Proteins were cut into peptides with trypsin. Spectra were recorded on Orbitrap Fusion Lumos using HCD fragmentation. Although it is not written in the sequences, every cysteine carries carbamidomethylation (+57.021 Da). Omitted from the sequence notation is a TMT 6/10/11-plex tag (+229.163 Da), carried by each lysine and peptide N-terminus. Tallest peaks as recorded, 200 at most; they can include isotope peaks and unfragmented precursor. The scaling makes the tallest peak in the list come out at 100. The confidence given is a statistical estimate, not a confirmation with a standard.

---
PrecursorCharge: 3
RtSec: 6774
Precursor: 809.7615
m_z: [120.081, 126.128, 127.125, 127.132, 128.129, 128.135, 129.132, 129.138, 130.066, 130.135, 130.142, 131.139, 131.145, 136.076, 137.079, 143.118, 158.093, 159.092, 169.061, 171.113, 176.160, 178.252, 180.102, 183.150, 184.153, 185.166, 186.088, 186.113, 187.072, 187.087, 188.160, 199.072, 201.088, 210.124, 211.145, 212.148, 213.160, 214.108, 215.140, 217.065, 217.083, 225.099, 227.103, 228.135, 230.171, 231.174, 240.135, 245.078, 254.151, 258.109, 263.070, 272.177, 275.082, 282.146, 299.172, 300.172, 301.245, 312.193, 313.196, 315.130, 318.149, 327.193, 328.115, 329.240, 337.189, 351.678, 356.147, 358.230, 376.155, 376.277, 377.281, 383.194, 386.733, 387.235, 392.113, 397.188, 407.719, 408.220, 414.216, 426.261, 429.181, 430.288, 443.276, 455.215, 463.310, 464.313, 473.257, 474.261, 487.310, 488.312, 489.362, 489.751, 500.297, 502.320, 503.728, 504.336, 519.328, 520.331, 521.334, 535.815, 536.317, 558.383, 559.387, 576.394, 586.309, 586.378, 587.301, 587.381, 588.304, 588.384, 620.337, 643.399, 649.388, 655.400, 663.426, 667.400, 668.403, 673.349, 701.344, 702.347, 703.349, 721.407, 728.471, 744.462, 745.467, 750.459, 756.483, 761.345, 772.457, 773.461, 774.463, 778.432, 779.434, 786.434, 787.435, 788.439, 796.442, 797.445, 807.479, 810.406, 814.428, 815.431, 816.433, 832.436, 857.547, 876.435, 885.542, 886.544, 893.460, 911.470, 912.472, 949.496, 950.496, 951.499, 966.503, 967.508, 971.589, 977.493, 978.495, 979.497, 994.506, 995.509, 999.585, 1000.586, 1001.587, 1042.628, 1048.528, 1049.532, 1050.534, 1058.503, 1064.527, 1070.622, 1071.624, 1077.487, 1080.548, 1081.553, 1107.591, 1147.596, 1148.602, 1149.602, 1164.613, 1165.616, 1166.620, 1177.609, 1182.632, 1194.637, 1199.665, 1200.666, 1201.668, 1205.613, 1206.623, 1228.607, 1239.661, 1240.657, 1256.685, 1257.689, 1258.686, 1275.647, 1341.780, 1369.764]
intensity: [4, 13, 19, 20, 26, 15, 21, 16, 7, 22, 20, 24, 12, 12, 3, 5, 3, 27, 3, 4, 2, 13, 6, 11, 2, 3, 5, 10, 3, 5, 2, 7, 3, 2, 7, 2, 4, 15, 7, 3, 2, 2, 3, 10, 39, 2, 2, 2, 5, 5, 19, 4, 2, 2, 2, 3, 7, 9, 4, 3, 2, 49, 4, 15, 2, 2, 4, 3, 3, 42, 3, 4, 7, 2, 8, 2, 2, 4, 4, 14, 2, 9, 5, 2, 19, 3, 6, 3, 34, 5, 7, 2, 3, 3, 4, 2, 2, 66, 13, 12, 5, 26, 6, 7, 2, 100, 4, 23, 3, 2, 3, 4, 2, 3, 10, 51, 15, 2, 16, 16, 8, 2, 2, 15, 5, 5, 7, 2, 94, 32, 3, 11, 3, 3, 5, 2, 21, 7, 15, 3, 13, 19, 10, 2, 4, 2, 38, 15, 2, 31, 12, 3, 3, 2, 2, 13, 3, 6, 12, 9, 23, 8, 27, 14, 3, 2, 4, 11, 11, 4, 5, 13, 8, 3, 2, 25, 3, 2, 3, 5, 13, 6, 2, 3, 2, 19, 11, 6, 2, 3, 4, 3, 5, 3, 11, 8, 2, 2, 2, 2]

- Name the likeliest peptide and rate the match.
  - VTGVWLNAEGLM(+15.99)DEFGSK, 99%

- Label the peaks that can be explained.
  imm(F)	120.081
reporter	126.128
reporter	127.125
reporter	127.132
reporter	128.129
reporter	128.135
reporter	129.132
reporter	129.138
reporter	130.135
reporter	130.142
reporter	131.139
reporter	131.145
internal-GL-CO	143.118
internal-NA-CO	158.093
imm(W)	159.092
internal-EG-H2O	169.061
internal-GL	171.113
internal-NA	186.088
internal-EG	187.072
internal-AE	201.088
internal-DE-CO	217.083
internal-LN	228.135
whole tag	230.171
whole tag 13C	231.174
internal-DE	245.078
internal-AEG	258.109
internal-M(+15.99)D	263.070
internal-WL-CO	272.177
internal-LNA	299.172
internal-WL	300.172
a1	301.245
internal-NAE	315.130
internal-GLM(+15.99)	318.149
b1	329.240
internal-LM(+15.99)D	376.155
y1	376.277
y1 13C	377.281
internal-M(+15.99)DE	392.113
internal-WLN	414.216
b2	430.288
y2	463.310
y2 13C	464.313
b3	487.310
b3 13C	488.312
y3-H2O	502.320
y3	520.331
y3 13C	521.334
a4	558.383
a4 13C	559.387
b4	586.378
b4 13C	587.381
b4 13C2	588.384
y4-H2O	649.388
y4	667.400
y4 13C	668.403
a5	744.462
a5 13C	745.467
b5	772.457
b5 13C	773.461
b5 13C2	774.463
y5-H2O	778.432
y5-H2O 13C	779.434
y5	796.442
y5 13C	797.445
a6	857.547
b6	885.542
b6 13C	886.544
y6-H2O	893.460
y6	911.470
y6 13C	912.472
a7	971.589
y7-CH4SO	994.506
y7-CH4SO 13C	995.509
b7	999.585
b7 13C	1000.586
b7 13C2	1001.587
a8	1042.628
y7	1058.503
b8	1070.622
b8 13C	1071.624
y8-CH4SO	1107.591
y9-CH4SO	1164.613
y9-CH4SO 13C	1165.616
y9-CH4SO 13C2	1166.620
b9-NH3	1182.632
b9	1199.665
b9 13C	1200.666
b9 13C2	1201.668
y9	1228.607
b10-NH3	1239.661
b10-NH3 13C	1240.657
b10	1256.685
b10 13C	1257.689
b10 13C2	1258.686
a11	1341.780
b11	1369.764

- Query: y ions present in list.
  y1, y2, y3, y4, y5, y6, y7 and y9.

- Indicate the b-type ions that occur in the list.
  b1, b2, b3, b4, b5, b6, b7, b8, b9, b10 and b11.